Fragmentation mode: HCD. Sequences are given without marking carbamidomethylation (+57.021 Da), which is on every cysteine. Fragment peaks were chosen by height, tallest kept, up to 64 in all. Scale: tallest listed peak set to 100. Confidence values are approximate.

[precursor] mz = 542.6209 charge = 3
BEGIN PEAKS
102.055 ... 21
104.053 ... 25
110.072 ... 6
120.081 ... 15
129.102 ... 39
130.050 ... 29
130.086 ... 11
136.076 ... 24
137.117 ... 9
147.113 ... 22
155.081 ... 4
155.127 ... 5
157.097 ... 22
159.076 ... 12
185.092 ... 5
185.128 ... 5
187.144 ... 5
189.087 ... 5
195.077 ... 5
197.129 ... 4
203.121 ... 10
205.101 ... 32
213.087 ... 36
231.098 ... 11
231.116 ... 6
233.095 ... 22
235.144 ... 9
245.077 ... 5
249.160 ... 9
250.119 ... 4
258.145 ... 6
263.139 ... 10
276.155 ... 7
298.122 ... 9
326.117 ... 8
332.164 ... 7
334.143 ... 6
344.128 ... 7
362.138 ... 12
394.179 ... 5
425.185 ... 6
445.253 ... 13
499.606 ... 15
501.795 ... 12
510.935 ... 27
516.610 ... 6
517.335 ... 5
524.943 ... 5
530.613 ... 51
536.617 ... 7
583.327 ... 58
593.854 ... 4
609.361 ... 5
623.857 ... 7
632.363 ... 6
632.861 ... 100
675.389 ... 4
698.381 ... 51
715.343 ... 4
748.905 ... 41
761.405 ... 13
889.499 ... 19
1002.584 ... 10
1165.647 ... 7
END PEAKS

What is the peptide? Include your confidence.
* [Acetyl]-STMVYIKEDKLEK	confident

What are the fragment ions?
147.113 [y1], 276.155 [y2], 517.335 [y4], 632.363 [y5], 761.405 [y6], 889.499 [y7], 445.253 [y7++], 1002.584 [y8], 501.795 [y8++], 1165.647 [y9], 583.327 [y9++], 632.861 [y10++], 698.381 [y11++], 748.905 [y12++], 499.606 [y12+++], 130.050 [b1], 231.098 [b2], 362.138 [b3], 129.102 [y1-H2O], 130.086 [y1-NH3], 258.145 [y2-H2O], 623.857 [y10-H2O++], 213.087 [b2-H2O], 344.128 [b3-H2O], 102.055 [a1], 334.143 [a3], 536.617 [p-H2O+++], 203.121 [internal-MV-CO], 205.101 [internal-TM-CO], 231.116 [internal-MV], 233.095 [internal-TM], 235.144 [internal-VY-CO], 245.077 [internal-ED], 263.139 [internal-VY], 332.164 [internal-TMV], 394.179 [internal-MVY], 104.053 [immonium M], 136.076 [immonium Y]